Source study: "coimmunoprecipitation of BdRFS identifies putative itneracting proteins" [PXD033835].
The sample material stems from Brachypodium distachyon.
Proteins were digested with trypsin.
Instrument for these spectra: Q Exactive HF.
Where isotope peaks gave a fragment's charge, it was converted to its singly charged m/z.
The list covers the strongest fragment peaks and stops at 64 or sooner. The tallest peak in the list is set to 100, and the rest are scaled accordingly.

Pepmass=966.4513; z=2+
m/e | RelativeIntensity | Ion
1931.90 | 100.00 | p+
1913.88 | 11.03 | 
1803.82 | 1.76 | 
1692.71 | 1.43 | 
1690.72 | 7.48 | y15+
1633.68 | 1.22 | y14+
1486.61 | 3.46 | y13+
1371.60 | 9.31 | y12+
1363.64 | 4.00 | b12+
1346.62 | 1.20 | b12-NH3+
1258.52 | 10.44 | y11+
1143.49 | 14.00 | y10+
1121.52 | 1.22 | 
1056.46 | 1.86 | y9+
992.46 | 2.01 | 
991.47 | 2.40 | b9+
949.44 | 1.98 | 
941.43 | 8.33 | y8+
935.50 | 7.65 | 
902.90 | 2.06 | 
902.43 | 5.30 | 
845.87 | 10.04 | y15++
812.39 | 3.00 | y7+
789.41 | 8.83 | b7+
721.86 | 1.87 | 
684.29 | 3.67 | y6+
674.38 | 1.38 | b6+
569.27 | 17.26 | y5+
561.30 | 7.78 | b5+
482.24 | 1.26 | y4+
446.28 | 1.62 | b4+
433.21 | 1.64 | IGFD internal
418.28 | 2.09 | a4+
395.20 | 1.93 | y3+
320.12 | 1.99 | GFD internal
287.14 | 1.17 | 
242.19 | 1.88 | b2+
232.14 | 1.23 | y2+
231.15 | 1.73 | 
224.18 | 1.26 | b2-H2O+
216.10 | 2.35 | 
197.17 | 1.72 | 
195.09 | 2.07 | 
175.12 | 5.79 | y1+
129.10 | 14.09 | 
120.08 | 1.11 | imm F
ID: KIGFDLDSDEKDSSYGR
P(correct): 99%
Mass error: -1.5 ppm
Explained intensity: 80%
Bonds covered: 15 of 16
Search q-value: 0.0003
Protein's organism: Brachypodium distachyon
Measured neutral mass: 1930.888 Da
Order not fixed by the main ion series: K1-I2